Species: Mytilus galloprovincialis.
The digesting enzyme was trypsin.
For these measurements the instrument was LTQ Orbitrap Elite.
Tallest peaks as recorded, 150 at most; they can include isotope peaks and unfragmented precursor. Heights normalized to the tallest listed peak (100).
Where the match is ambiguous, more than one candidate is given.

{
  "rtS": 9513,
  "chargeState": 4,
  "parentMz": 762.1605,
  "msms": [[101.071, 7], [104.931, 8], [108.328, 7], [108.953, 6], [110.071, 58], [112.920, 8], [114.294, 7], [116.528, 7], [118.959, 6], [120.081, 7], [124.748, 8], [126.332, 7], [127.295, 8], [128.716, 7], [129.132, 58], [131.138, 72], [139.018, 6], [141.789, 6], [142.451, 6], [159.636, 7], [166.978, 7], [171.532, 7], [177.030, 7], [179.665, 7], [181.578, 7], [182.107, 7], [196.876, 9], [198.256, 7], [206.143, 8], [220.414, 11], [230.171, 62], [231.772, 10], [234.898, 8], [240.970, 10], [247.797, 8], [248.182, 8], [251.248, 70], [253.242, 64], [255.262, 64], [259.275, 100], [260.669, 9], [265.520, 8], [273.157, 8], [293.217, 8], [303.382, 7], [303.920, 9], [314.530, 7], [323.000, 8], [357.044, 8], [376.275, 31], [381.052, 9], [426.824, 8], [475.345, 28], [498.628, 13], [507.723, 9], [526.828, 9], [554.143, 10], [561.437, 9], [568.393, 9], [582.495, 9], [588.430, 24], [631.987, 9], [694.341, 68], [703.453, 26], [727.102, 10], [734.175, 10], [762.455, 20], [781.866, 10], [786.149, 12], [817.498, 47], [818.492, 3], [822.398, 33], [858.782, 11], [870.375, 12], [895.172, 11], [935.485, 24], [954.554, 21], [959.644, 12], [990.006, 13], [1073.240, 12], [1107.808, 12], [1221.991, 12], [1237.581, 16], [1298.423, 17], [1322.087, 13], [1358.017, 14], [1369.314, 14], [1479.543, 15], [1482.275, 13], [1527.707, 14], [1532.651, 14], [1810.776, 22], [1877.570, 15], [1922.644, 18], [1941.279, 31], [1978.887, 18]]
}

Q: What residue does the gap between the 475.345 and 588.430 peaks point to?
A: Gap of 113.085 observed, consistent with residue mass 113.084 for leucine or isoleucine (L/I).

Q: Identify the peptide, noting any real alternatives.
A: [+229.1629]-YWDQLADDEK[+229.1629]QQLHNDLVK[+229.1629] (confidence 99%)

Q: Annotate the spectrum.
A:
* 376.28 = y1
* 475.35 = y2
* 588.43 = y3
* 703.45 = y4
* 817.50 = y5
* 954.55 = y6
* 694.34 = b3
* 822.40 = b4
* 935.49 = b5
* 990.01 = b12^2
* 101.07 = imm(Q)
* 110.07 = imm(H)
* 230.17 = whole tag
* 129.13 = reporter
* 131.14 = reporter

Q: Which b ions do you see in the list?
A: b3, b4, b5 and b12.